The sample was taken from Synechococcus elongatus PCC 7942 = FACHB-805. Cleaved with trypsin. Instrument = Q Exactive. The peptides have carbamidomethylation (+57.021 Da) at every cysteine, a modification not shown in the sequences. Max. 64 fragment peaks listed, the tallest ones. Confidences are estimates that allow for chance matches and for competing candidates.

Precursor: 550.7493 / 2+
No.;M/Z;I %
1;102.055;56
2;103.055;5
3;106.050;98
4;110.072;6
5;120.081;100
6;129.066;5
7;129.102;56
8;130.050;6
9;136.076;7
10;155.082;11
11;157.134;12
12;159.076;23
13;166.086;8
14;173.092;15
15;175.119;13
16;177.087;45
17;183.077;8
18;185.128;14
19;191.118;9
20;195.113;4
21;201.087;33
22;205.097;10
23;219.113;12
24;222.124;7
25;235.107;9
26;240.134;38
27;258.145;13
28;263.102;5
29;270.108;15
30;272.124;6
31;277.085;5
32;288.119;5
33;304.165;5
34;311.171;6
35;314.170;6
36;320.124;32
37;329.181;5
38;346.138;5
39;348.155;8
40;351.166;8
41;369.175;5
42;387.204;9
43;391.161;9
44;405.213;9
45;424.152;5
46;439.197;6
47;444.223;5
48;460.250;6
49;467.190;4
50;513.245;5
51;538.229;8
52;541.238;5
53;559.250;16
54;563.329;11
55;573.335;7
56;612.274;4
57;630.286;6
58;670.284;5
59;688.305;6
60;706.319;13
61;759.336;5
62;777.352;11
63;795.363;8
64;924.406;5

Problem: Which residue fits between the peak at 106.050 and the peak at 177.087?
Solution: Spacing 71.037 -> alanine (A), residue mass 71.037.

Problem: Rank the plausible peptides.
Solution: EKFGDFAEAS (0.99)

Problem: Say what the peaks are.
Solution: a1 (102.055), y1 (106.050), F immonium (120.081), y2-H2O (159.076), int(AE-CO) (173.092), y2 (177.087), int(AE-H2O) (183.077), int(FA-CO) (191.118), int(AE) (201.087), int(FG) (205.097), int(FA) (219.113), int(DF-CO) (235.107), b2-H2O (240.134), b2 (258.145), int(DF) (263.102), int(AEA) (272.124), y3-H2O (288.119), int(FGD) (320.124), int(FAE) (348.155), b3-H2O (387.204), int(GDFA) (391.161), b3 (405.213), b4-H2O (444.223), int(FGDF) (467.190), b5-H2O (559.250), b6-H2O (706.319), b7-H2O (777.352), b7 (795.363), b8 (924.406)

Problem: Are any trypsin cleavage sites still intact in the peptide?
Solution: n = 1; after K2.

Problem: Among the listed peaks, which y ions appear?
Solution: y1 and y2.

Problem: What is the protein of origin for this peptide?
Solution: Uncharacterized protein (Synpcc7942_1397, Q31NE2), residues 147 to 156; the same sequence is also encoded elsewhere (other genes: 1).